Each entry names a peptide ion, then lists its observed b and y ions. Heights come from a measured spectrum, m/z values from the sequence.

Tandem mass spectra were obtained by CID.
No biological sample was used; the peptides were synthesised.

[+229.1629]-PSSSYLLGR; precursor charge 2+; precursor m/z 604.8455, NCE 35
864.466 (1.00) (b6+)
751.382 (0.65) (b5+)
977.551 (0.55) (b7+)
1034.572 (0.45) (b8+)
882.468 (0.24) (y8+)
795.436 (0.23) (y7+)
588.319 (0.20) (b4+)
708.404 (0.16) (y6+)
414.255 (0.11) (b2+)
621.372 (0.11) (y5+)
501.287 (0.10) (b3+)
458.309 (0.09) (y4+)
345.224 (0.08) (y3+)
175.119 (0.06) (y1+)
232.140 (0.05) (y2+)
229.658 (0.01) (y4++)

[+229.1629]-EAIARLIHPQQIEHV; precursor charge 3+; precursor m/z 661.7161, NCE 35
865.002 (1.00) (b13++)
567.353 (0.34) (b8++)
800.480 (0.26) (b12++)
743.938 (0.23) (b11++)
614.371 (0.19) (b4+)
850.442 (0.12) (y7+)
679.909 (0.10) (b10++)
1133.699 (0.09) (b8+)
607.338 (0.08) (y10++)
255.145 (0.06) (y2+)
498.824 (0.06) (b7++)
615.880 (0.04) (b9++)
996.640 (0.04) (b7+)
497.272 (0.03) (y4+)
249.140 (0.02) (y4++)
359.213 (0.02) (b1+)
384.188 (0.02) (y3+)
385.740 (0.02) (b5++)
543.334 (0.02) (b3+)
625.330 (0.02) (y5+)
933.531 (0.02) (b14++)
430.250 (0.01) (b2+)
442.282 (0.01) (b6++)
550.796 (0.01) (y9++)
753.389 (0.01) (y6+)
770.472 (0.01) (b5+)
777.449 (0.01) (y13++)
987.501 (0.01) (y8+)

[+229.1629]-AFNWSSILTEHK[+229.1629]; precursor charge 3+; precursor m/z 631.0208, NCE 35
513.335 (1.00) (y2+)
743.425 (0.79) (y4+)
376.276 (0.67) (y1+)
922.462 (0.36) (b6+)
1035.546 (0.36) (b7+)
257.171 (0.30) (y2++)
642.377 (0.29) (y3+)
856.509 (0.29) (y5+)
758.393 (0.23) (b11++)
372.216 (0.22) (y4++)
428.758 (0.18) (y5++)
1148.630 (0.16) (b8+)
562.319 (0.15) (b3+)
1378.720 (0.12) (b10+)
835.430 (0.10) (b5+)
748.398 (0.09) (b4+)
485.300 (0.08) (y6++)
528.816 (0.08) (y7++)
448.276 (0.04) (b2+)
795.927 (0.04) (y11++)
321.692 (0.03) (y3++)
572.332 (0.03) (y8++)
1056.625 (0.03) (y7+)
301.207 (0.02) (b1+)
665.372 (0.02) (y9++)
722.393 (0.02) (y10++)
1143.657 (0.02) (y8+)
1249.678 (0.02) (b9+)
969.593 (0.01) (y6+)

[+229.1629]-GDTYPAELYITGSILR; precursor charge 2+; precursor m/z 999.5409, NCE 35
1332.752 (1.00) (y12+)
1596.863 (0.45) (y14+)
666.330 (0.44) (b4+)
402.219 (0.38) (b2+)
1597.795 (0.33) (b13+)
963.462 (0.27) (b7+)
1035.620 (0.26) (y9+)
503.266 (0.21) (b3+)
1076.546 (0.20) (b8+)
1495.816 (0.18) (y13+)
1239.609 (0.16) (b9+)
922.536 (0.15) (y8+)
1352.694 (0.11) (b10+)
646.388 (0.09) (y6+)
759.472 (0.09) (y7+)
834.419 (0.09) (b6+)
1164.662 (0.08) (y10+)
1823.963 (0.08) (b15+)
1235.699 (0.06) (y11+)
1711.890 (0.05) (y15+)
401.287 (0.04) (y3+)
545.341 (0.04) (y5+)
1453.741 (0.04) (b11+)
763.382 (0.03) (b5+)
287.192 (0.02) (b1+)
1510.763 (0.02) (b12+)
1710.879 (0.02) (b14+)
488.319 (0.01) (y4+)

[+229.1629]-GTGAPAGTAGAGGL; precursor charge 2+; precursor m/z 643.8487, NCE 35
516.298 (1.00) (b4+)
771.400 (0.71) (y10+)
613.351 (0.61) (b5+)
913.494 (0.47) (b9+)
842.437 (0.42) (y11+)
445.241 (0.27) (y6+)
684.388 (0.27) (b6+)
374.203 (0.25) (y5+)
546.288 (0.24) (y7+)
603.310 (0.22) (y8+)
1041.553 (0.20) (b11+)
970.516 (0.14) (b10+)
741.409 (0.08) (b7+)
246.145 (0.07) (y3+)
317.182 (0.07) (y4+)
388.239 (0.05) (b2+)
899.458 (0.05) (y12+)
287.192 (0.03) (b1+)
1098.574 (0.02) (b12+)

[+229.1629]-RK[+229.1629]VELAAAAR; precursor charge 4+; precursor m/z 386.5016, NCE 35
324.552 (1.00) (b4+++)
433.283 (0.36) (b8+++)
362.246 (0.26) (b5+++)
456.962 (0.26) (b9+++)
409.604 (0.25) (b7+++)
459.267 (0.24) (y5+)
317.193 (0.21) (y3+)
613.903 (0.21) (b7++)
649.421 (0.21) (b8++)
572.352 (0.20) (y6+)
175.119 (0.15) (y1+)
486.324 (0.11) (b4++)
578.384 (0.10) (b6++)
281.537 (0.08) (b3+++)
542.866 (0.08) (b5++)
230.137 (0.06) (y5++)
246.156 (0.06) (y2+)
248.515 (0.06) (b2+++)
579.364 (0.04) (y9++)
421.802 (0.03) (b3++)
193.639 (0.02) (b1++)
194.619 (0.02) (y4++)
400.735 (0.02) (y8++)
684.940 (0.02) (b9++)
701.394 (0.02) (y7+)
800.462 (0.02) (y8+)
372.268 (0.01) (b2++)

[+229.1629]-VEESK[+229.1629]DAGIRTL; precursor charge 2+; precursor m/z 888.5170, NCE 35
630.393 (1.00) (y6+)
1146.641 (1.00) (b6+)
772.446 (0.19) (b10++)
822.970 (0.10) (b11++)
1189.710 (0.09) (y9+)
587.324 (0.08) (b3+)
659.880 (0.07) (y10++)
573.824 (0.06) (b6++)
1447.795 (0.06) (y11+)
458.281 (0.05) (b2+)
559.356 (0.05) (y5+)
595.359 (0.05) (y9++)
1318.753 (0.05) (y10+)
745.420 (0.04) (y7+)
1031.614 (0.04) (b5+)
329.239 (0.03) (b1+)
637.853 (0.03) (b8++)
694.395 (0.03) (b9++)
724.401 (0.03) (y11++)
1217.678 (0.03) (b7+)
1387.783 (0.03) (b9+)
1102.678 (0.02) (y8+)
1274.699 (0.02) (b8+)
389.251 (0.01) (y3+)
502.335 (0.01) (y4+)
674.356 (0.01) (b4+)